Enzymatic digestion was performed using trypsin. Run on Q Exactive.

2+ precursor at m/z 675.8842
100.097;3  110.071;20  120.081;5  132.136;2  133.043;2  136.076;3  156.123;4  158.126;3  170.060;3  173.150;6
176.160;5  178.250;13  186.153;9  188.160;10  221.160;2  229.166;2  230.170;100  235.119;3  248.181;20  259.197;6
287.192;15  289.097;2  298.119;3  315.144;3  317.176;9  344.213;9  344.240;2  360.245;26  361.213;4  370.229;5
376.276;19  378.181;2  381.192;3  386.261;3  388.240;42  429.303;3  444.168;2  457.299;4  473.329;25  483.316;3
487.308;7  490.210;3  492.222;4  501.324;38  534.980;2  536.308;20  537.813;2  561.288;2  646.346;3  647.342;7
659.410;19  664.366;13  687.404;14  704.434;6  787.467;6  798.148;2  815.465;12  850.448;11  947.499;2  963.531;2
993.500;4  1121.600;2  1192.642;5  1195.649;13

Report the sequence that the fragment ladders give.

Neutral precursor mass: 1349.754 Da, from m/z 675.8842 at charge 2+.

y ions, from the C-terminus, starting at water plus a proton (19.018):
y1 376.276: +357.258 = K(+229.16)
y2 536.308: +160.032 = C(+57.02)
y3 664.366: +128.058 = Q
y4 850.448: +186.082 = W
y5 963.531: +113.083 = L/I
The last y ion falls 387.23 short of MH+, which corresponds to a gap that could be A + S, or G + T, after taking off the terminal +229.16

b ions: N-terminus first, starting mass one proton (1.007):
b1 287.192: +286.185 = G with the terminal +229.16
b2 388.240: +101.048 = T
b3 501.324: +113.084 = L/I
b4 687.404: +186.080 = W
b5 815.465: +128.061 = Q
From the end of the b ladder to the whole peptide (MH+, less water): 517.29 = a gap that could be C(+57.02) + K(+229.16)

Spectrum assigned to [+229.1629]-GTLWQC[+57.0215]K[+229.1629] (calc. 1349.753 Da). Telling L from I takes more than these masses.

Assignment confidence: very high
Annotation:
230.170	intact tag
388.240	b2
501.324	b3
360.245	a2
473.329	a3
536.308	y2
659.410	a4
376.276	y1
287.192	b1
687.404	b4
664.366	y3
815.465	b5
850.448	y4
647.342	y3-NH3
259.197	a1
787.467	a5
370.229	b2-H2O
483.316	b3-H2O
315.144	int. WQ
133.043	imm C(cam)
963.531	y5
289.097	int. QC[+57.0215]